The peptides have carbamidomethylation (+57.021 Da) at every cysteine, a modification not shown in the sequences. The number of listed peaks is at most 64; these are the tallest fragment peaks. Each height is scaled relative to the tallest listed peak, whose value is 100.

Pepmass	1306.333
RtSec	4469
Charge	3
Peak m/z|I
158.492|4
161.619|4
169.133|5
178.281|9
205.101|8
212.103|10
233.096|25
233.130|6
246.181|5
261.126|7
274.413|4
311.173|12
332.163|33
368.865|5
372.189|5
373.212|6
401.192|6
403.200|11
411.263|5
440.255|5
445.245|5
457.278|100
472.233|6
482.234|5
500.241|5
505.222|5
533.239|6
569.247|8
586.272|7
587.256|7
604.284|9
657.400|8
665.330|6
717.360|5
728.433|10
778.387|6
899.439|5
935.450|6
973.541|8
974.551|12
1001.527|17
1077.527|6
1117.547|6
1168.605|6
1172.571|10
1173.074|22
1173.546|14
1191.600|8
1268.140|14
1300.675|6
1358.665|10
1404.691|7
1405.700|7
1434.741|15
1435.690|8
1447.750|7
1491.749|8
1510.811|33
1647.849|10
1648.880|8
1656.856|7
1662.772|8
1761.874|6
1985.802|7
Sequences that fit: {"TMVASNPYAIGYISLGTVDESVHPLAIDGTDASIPNVK isolated at M+1": "highly likely"}
Chemical formula: C173H275N43O58S | Intensity explained: 58%
Interpreted peaks: 205.101 = a2 | 212.103 = NP internal | 233.096 = b2 | 233.130 = PY-CO internal | 246.181 = y2 | 261.126 = PY internal | 311.173 = PNV internal | 332.163 = b3 | 372.189 = VASN internal | 403.200 = b4 | 440.255 = y4-NH3 | 445.245 = PYAI internal | 457.278 = y4 | 586.272 = b6-H2O | 587.256 = b6-NH3 | 604.284 = b6 | 657.400 = y6 | 665.330 = PYAIGY internal | 728.433 = y7 | 1001.527 = y10 | 1268.140 = y25++ | 1300.675 = y13 | 1434.741 = y28++ | 1510.811 = y15 | 1647.849 = y16 | 1656.856 = y32++

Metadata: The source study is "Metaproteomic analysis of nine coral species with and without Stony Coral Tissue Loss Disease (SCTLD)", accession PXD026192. Coral skeleton with tissue was lysed in 5% SDS by brushing and tip sonication, then reduced (DTT), alkylated (CAA) and trypsin-digested on micro S-traps; label-free bottom-up LC-MS/MS on an Orbitrap Fusion Lumos. Experimental condition: organism: Diploria labyrinthiformis; material: coral nubbin (tissue with skeleton). The protease used was trypsin. The mass spectrometer was Orbitrap Fusion Lumos.